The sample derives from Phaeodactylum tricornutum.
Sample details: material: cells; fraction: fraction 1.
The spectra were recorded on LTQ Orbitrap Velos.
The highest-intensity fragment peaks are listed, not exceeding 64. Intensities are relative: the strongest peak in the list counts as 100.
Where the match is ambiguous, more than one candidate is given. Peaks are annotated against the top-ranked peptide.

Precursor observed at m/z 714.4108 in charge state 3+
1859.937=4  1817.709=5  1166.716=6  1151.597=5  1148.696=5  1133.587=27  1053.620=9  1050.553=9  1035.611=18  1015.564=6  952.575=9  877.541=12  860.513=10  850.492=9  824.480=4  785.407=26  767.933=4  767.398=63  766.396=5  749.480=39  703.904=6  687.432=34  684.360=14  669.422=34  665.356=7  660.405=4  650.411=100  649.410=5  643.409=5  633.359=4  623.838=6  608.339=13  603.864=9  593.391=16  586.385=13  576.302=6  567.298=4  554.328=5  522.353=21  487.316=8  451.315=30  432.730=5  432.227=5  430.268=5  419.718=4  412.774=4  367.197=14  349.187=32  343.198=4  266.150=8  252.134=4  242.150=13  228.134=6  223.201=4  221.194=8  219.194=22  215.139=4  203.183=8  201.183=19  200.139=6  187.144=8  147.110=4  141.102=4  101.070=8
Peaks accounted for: y4 at 650.41, b4-18 at 767.40, y5 at 749.48, b4-98 at 687.43, y1 at 451.32, b8-18 at 1133.59, b4 at 785.41, y2 at 522.35, y3 at 593.39, b3 at 684.36, TPPA internal at 367.20, b3-98 at 586.39, PPATIQ internal at 608.34, IQ internal at 242.15, y6 at 877.54, y6-17 at 860.51, b7-98 at 952.58, b7 at 1050.55, b8-98 at 1053.62, b2-98 at 487.32, TI-28 internal at 187.14, PPA internal at 266.15, imm Q at 101.07, QV-28 internal at 200.14, QV internal at 228.13, b8 at 1151.60, TIQ internal at 343.20, TI internal at 215.14
Best match: (itraq8)-S(ph)IVTPPATIQVGAAK(itraq8)
Confidence: 99%
Modifications: an iTRAQ 8-plex tag on the N-terminus, phosphorylation on S1 and an iTRAQ 8-plex tag on K15 | Formula: C79[13C]14H162N23[15N]2O29P | Mass error: -0.6 ppm